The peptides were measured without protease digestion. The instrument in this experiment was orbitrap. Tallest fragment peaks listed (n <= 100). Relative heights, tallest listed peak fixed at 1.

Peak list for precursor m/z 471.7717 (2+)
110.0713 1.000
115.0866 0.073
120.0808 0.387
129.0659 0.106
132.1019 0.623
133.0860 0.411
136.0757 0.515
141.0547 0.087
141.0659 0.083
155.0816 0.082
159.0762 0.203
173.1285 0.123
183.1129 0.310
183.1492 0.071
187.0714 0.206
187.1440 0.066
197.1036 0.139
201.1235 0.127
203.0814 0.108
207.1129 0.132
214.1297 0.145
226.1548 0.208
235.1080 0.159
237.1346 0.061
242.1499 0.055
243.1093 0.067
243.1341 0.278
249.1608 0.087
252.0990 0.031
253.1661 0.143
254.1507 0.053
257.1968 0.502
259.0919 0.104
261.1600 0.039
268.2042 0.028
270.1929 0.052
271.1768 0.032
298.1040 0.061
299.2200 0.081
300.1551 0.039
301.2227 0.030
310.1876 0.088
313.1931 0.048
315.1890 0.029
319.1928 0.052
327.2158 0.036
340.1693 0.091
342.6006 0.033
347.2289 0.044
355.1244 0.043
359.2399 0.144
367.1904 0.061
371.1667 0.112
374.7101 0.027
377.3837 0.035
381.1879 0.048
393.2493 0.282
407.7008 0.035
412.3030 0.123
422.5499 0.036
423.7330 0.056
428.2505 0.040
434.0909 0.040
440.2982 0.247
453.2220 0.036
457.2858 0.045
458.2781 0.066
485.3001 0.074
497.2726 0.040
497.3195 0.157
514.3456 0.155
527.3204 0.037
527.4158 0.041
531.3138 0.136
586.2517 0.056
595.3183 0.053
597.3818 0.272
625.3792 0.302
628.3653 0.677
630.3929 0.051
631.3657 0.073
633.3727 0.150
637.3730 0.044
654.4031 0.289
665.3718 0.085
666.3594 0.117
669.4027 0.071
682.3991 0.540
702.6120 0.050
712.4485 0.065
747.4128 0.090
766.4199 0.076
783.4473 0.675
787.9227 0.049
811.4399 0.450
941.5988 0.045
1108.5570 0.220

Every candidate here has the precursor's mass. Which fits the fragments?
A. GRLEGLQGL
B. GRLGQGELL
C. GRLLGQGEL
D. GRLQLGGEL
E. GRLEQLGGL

Best fit: C
Count the b and y ions that match: 4 for A, 4 for B, 10 for C, 7 for D and 4 for E.

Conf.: confident
Annotation: {"y1": 132.1019, "b2": 214.1297, "b3": 327.2158, "b4": 440.2982, "b5": 497.3195, "b5(2+)": 249.1608, "b6": 625.3792, "b6(2+)": 313.1931, "b7": 682.3991, "b8": 811.4399, "y2-18": 243.1341, "y3-18": 300.1551, "b2-17": 197.1036, "b3-17": 310.1876, "b7-17": 665.3718, "a3": 299.2200, "a4": 412.3030, "a6": 597.3818, "a7": 654.4031, "a8": 783.4473, "internal GQG": 243.1093}